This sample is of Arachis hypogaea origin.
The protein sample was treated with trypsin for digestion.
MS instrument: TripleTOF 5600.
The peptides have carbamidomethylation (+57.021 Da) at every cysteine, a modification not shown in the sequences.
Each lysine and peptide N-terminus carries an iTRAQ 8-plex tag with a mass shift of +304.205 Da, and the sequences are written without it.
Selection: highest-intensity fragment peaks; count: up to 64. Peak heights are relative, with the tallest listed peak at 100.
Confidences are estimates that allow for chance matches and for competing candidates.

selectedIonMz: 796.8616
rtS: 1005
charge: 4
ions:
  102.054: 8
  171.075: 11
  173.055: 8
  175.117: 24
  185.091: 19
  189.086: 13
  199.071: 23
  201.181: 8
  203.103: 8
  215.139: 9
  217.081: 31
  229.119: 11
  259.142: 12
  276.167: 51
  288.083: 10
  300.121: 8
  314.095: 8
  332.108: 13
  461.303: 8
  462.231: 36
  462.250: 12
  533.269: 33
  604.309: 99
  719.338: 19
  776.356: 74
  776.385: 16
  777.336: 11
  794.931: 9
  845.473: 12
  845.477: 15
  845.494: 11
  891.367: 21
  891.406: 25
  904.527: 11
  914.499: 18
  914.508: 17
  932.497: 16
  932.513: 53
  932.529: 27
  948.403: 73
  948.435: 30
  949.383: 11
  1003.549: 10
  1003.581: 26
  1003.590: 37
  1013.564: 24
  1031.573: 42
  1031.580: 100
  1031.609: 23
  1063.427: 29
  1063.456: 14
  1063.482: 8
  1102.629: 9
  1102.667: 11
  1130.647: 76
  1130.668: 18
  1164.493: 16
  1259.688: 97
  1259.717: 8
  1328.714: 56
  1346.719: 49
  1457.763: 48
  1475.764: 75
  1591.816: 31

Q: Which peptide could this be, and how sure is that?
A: RAPSESVVESELTTDDTN(deam)GN(deam)GDAAGETR, high, 98%

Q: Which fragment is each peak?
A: 102.054 (imm. E); 173.055 (internal N(deam)G); 175.117 (y1); 185.091 (internal PS); 189.086 (internal SE-CO); 199.071 (internal SE-H2O); 203.103 (internal TT); 215.139 (internal LT); 217.081 (internal SE); 229.119 (internal VE); 259.142 (y2-NH3); 276.167 (y2); 288.083 (internal N(deam)GN(deam)); 332.108 (internal TDD); 462.231 (y4); 533.269 (y5); 604.309 (y6); 719.338 (y7); 776.356 (y8); 794.931 (b12²⁺); 845.477 (b5); 891.367 (y9); 914.499 (b6-H2O); 932.513 (b6); 948.403 (y10); 1003.581 (a7); 1013.564 (b7-H2O); 1031.580 (b7); 1063.427 (y11); 1130.647 (b8); 1164.493 (y12); 1259.688 (b9); 1328.714 (b10-H2O); 1346.719 (b10); 1457.763 (b11-H2O); 1475.764 (b11)

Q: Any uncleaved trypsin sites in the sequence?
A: 1 missed, following R1.

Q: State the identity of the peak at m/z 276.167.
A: The identity of the m/z 276.167 peak is y2: the last 2 residues (TR), charge 1+.

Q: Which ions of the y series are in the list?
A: y1, y2, y4, y5, y6, y7, y8, y9, y10, y11 and y12.